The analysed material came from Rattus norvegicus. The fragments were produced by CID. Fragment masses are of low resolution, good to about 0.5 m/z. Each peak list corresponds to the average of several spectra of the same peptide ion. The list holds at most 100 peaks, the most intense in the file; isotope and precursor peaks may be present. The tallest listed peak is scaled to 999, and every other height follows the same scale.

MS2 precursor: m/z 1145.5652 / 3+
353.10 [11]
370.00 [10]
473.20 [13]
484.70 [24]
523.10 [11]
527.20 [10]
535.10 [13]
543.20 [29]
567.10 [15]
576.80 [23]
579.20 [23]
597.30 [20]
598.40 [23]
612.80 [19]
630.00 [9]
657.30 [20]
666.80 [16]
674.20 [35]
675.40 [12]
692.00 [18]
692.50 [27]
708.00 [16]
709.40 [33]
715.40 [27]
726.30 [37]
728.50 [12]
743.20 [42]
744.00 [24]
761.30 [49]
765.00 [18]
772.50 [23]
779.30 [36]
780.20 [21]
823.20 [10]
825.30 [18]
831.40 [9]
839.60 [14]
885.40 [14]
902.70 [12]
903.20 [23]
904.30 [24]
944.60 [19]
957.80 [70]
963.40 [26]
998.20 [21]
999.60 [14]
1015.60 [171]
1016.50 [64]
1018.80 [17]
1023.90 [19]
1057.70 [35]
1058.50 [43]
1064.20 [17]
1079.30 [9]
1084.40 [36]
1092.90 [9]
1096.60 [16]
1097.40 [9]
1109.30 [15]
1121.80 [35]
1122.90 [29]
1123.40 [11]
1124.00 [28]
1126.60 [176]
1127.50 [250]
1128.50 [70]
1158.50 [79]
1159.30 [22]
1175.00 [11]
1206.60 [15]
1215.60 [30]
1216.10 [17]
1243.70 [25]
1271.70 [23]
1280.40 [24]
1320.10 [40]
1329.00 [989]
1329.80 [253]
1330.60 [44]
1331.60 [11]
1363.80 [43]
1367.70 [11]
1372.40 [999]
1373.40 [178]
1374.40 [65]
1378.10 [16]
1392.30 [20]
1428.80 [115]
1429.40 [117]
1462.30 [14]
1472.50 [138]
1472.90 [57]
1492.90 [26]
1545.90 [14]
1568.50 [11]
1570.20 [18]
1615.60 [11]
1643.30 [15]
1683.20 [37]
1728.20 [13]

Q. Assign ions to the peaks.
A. 579.20 [b5+], 674.20 [b6-H2O+], 715.40 [y13++], 779.30 [b7+], 780.20 [b7+ isotope], 957.80 [y18++], 1215.60 [y23++], 1329.00 [y25++], 1372.40 [y26++], 1428.80 [y27++], 1429.40 [y13+], 1472.50 [y28++]

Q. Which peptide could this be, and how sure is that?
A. FTDQSLSPEDAESLSVLSVVSPDTTKQEATPR (confidence 0.99)

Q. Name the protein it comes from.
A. Microtubule-associated protein 1A (Map1a, P34926), residues 1128 to 1159.

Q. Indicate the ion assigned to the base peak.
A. You are looking at y26++ at m/z 1372.40, which corresponds to the last 26 residues (SPEDAESLSVLSVVSPDTTKQEATPR), charge 2+.

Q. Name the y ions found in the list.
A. y13, y18, y23, y25, y26, y27 and y28.